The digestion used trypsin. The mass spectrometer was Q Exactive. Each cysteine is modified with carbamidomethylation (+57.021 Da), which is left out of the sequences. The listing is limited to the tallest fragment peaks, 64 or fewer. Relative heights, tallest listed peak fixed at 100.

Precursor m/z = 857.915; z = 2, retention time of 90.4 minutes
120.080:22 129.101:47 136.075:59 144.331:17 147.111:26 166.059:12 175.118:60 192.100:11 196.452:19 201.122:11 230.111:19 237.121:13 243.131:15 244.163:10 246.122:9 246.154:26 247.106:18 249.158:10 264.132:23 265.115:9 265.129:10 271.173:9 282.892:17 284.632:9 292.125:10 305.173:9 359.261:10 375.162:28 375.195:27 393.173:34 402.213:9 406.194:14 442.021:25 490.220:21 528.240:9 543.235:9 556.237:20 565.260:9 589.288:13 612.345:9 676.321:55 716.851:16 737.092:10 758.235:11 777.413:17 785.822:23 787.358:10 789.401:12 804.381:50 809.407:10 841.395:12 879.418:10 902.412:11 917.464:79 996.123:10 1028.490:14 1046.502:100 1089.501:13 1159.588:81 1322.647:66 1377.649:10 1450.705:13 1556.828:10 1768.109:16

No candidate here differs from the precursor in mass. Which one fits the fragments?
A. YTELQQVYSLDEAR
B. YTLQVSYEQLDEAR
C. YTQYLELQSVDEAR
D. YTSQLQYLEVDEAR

The answer is YTQYLELQSVDEAR, option C. The number of matched b and y ions is 6 for A, 6 for B, 15 for C and 7 for D.

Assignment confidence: 99%
Fragment annotation:
  175.118 y1
  246.154 y2
  375.195 y3
  490.220 y4
  589.288 y5
  676.321 y6
  804.381 y7
  917.464 y8
  1046.502 y9
  1159.588 y10
  1322.647 y11
  1450.705 y12
  265.115 b2
  393.173 b3
  556.237 b4
  787.358 y7-17
  1028.490 y9-18
  716.851 y12-18^2+
  247.106 b2-18
  375.162 b3-18
  237.121 a2
  528.240 a4
  230.111 int TQ
  243.131 int LE
  264.132 int QY-28
  292.125 int QY
  406.194 int YLE
  136.075 immonium Y